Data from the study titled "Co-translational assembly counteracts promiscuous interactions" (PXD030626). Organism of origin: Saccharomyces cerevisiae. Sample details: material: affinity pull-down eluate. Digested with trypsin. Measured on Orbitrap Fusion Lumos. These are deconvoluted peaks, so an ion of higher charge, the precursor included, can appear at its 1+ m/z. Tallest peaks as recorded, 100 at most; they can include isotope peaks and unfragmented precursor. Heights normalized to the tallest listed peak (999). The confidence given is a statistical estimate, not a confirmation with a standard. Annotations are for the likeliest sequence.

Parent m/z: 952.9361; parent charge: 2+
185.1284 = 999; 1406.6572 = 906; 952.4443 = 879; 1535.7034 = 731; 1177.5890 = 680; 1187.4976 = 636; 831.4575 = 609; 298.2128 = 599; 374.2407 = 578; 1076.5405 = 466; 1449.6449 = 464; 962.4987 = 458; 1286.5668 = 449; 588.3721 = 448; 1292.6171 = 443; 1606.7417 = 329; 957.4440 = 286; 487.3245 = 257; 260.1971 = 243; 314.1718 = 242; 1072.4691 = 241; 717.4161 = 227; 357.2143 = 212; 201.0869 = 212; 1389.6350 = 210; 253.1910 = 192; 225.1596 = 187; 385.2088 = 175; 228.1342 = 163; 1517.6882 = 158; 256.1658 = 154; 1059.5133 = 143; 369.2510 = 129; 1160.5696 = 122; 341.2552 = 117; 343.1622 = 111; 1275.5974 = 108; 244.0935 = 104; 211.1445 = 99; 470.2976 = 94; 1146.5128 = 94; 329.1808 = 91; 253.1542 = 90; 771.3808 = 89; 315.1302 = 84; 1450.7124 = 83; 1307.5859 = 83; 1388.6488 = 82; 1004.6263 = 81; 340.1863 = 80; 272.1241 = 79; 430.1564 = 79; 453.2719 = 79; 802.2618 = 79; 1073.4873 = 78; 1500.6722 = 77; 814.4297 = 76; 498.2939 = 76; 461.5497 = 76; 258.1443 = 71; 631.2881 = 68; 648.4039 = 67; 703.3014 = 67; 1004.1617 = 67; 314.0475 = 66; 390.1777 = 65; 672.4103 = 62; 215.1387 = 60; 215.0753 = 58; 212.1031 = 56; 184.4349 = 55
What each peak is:
y6 771.3808
y8 957.4440
y9 1072.4691
y10 1187.4976
y11 1286.5668
b3 228.1342
b4 343.1622
First choice: AVGDLYVDDGETFGYQR
Certainty: confident
Also possible: none
Matched intensity: 12%
Cleavages seen: 7 of 16
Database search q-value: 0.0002
Taxon: Saccharomyces cerevisiae
Residues whose order the peaks leave open: A1-G3, L5-Y6, G10-E11, T12-R17